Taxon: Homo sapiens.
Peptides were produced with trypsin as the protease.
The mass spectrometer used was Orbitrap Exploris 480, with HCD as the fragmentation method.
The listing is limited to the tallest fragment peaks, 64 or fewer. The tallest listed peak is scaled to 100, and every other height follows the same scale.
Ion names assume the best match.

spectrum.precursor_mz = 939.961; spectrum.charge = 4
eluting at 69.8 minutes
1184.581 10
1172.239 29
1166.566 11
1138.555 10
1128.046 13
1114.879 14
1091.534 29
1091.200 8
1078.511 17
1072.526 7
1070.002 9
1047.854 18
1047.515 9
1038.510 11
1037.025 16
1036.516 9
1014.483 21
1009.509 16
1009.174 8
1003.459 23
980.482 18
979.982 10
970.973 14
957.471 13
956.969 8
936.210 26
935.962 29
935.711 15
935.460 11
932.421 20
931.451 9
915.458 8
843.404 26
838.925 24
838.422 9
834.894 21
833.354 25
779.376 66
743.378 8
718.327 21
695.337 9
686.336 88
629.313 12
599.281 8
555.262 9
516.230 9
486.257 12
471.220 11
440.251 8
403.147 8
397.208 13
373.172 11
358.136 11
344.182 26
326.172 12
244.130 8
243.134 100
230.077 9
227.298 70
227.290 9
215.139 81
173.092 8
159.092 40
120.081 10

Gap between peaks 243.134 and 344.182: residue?
For a gap of 101.048, the match is threonine (T), with residue mass 101.048.

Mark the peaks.
m/z 243.13: b2
m/z 686.34: y12++
m/z 215.14: a2
m/z 779.38: y13++
m/z 159.09: immonium W
m/z 1172.24: y31+++
m/z 935.96: precursor-NH3++++ isotope
m/z 1091.53: y28+++ isotope
m/z 843.40: y14++
m/z 936.21: precursor-NH3++++ 2nd isotope
m/z 344.18: b3
m/z 833.35: y6
m/z 834.89: y14-NH3++
m/z 718.33: y5
m/z 1014.48: y17++
m/z 932.42: y7
m/z 1047.85: y27+++ isotope
m/z 980.48: b18++ isotope
m/z 1078.51: y18++
m/z 1037.03: b19++ isotope
m/z 1009.51: y26+++ isotope
m/z 935.71: precursor-NH3++++
m/z 1114.88: y29+++
m/z 970.97: b18-H2O++
m/z 397.21: b4-H2O
m/z 957.47: y16++ isotope
m/z 1128.05: y19++
m/z 486.26: b5
m/z 326.17: b3-H2O
m/z 935.46: precursor-H2O++++
m/z 471.22: internal QDNI
m/z 358.14: internal QDN
m/z 373.17: internal ETAA
m/z 1138.56: y30+++
m/z 979.98: b18++
m/z 1184.58: y20++
m/z 555.26: y4
m/z 1070.00: y18-NH3++
m/z 1047.52: y27+++
m/z 230.08: internal DN
m/z 695.34: b13++
m/z 1036.52: b19++
m/z 956.97: y16++
m/z 244.13: internal TAA
m/z 173.09: internal TA
m/z 599.28: b6-H2O
m/z 1091.20: y28+++
m/z 1009.17: y26+++
m/z 440.25: internal PTGLA

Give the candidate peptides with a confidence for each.
IETAAMDGTLRETLVQDNIQWPTGLAVDYHNER
Certainty: very high

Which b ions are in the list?
b2, b3, b5, b13, b18 and b19.

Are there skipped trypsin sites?
Uncut after R11; total 1.

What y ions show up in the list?
y4, y5, y6, y7, y12, y13, y14, y16, y17, y18, y19, y20, y26, y27, y28, y29, y30 and y31.